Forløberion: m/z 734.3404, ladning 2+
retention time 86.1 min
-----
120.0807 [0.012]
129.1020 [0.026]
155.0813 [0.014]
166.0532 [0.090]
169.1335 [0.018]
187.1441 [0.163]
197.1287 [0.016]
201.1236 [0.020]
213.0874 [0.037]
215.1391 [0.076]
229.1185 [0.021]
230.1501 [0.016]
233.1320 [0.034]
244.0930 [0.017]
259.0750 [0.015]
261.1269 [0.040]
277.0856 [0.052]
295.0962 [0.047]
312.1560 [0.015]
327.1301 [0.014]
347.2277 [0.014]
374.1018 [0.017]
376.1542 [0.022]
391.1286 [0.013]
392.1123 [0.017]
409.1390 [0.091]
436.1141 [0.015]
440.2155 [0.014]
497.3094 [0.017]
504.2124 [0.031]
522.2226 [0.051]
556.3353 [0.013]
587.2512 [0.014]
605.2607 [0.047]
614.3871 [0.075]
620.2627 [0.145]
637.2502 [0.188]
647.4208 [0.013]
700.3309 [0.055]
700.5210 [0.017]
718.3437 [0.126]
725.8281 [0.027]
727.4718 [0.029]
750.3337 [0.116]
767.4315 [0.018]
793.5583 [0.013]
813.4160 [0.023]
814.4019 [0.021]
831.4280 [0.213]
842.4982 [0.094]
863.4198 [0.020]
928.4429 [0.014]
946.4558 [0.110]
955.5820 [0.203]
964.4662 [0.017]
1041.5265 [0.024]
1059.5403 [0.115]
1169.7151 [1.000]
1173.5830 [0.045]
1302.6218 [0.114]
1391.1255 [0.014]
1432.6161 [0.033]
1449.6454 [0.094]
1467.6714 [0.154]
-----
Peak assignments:
| m/z | ion |
|---|---|
| 166.0532 | y1 |
| 295.0962 | y2 |
| 522.2226 | y4 |
| 637.2502 | y5 |
| 750.3337 | y6 |
| 863.4198 | y7 |
| 605.2607 | b6 |
| 718.3437 | b7 |
| 831.4280 | b8 |
| 946.4558 | b9 |
| 1173.5830 | b11 |
| 1302.6218 | b12 |
| 277.0856 | y2-H2O |
| 504.2124 | y4-H2O |
| 213.0874 | b2-H2O |
| 587.2512 | b6-H2O |
| 700.3309 | b7-H2O |
| 813.4160 | b8-H2O |
| 928.4429 | b9-H2O |
| 725.8281 | precursor-NH3++ |
| 1467.6714 | precursor |
Plausible peptides:
1. TECITGLLDVQEM(+15.99) | more likely than not

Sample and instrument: This one is from Homo sapiens. HLA-I complexes from SK-N-MC/HLA-A*02:01 cells were immunoprecipitated (bb7.2 then w6/32) and acid-eluted. Peptides were fractionated on monolithic C18 RP-HPLC into pools, then analysed label-free on an Orbitrap Fusion. The sample: run type: fraction series; strain: SK-N-MC expressing HLA-A*02:01; material: cells; health: Ewing sarcoma; treatment: untreated; extract: HLA class I peptides (bb7.2 immunoprecipitation); fraction: 2. No protease digestion was performed before the peptides were measured. Recorded on Orbitrap Fusion.